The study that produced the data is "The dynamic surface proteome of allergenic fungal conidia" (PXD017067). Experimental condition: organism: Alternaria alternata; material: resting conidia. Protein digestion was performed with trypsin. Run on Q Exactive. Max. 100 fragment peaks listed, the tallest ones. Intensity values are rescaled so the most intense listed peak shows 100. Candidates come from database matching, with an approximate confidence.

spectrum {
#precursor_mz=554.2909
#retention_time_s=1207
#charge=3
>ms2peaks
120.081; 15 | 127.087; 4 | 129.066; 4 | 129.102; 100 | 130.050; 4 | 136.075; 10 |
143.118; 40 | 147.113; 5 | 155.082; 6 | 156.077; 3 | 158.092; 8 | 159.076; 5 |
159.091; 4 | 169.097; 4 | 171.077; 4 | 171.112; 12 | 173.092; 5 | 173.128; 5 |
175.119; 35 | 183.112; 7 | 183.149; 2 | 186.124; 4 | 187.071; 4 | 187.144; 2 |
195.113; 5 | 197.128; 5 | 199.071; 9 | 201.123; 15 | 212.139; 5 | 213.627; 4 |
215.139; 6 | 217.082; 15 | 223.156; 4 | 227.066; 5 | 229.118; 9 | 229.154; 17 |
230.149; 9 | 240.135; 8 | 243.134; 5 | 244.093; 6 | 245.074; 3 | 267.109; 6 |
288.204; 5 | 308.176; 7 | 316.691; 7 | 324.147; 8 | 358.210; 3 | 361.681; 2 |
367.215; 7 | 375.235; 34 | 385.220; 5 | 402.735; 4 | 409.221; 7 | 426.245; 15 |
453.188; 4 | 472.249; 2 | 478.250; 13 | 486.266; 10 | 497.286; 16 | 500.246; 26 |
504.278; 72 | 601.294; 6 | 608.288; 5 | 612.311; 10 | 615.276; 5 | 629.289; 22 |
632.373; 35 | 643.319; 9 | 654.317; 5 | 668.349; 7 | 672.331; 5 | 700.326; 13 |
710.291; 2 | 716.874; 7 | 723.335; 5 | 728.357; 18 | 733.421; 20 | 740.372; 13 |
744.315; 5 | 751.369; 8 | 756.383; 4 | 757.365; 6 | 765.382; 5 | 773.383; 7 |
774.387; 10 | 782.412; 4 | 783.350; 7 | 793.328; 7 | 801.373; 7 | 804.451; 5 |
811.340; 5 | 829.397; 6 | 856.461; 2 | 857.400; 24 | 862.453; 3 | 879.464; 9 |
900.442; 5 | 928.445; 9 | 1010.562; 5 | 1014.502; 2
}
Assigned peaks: 175.119: y1 +R, 288.204: y2 +L, 375.235: y3 +S, 504.278: y4 +E, 632.373: y5 +K, 316.691: y5 2+, 733.421: y6 +T, 367.215: y6 2+, 804.451: y7 +A, 402.735: y7 2+, 716.874: y12 2+, 478.250: y12 3+, 774.387: y13 2+ +D, 229.118: b2 +LD, 728.357: b6, 857.400: b7 +E, 928.445: b8 +A, 158.092: y1-NH3, 358.210: y3-NH3, 486.266: y4-H2O, 308.176: y5-NH3 2+, 765.382: y13-H2O 2+, 201.123: a2, 900.442: a8, 385.220: internal-DLR, 500.246: internal-DLRD
Putative peptide: LDLRDDEATKESLR - almost certain, 99%
Elemental formula: C68H117N21O27; Mass error: +4.9 ppm; Matched intensity: 40%; Bonds covered: 10 of 13; Observed mass: 1659.851 Da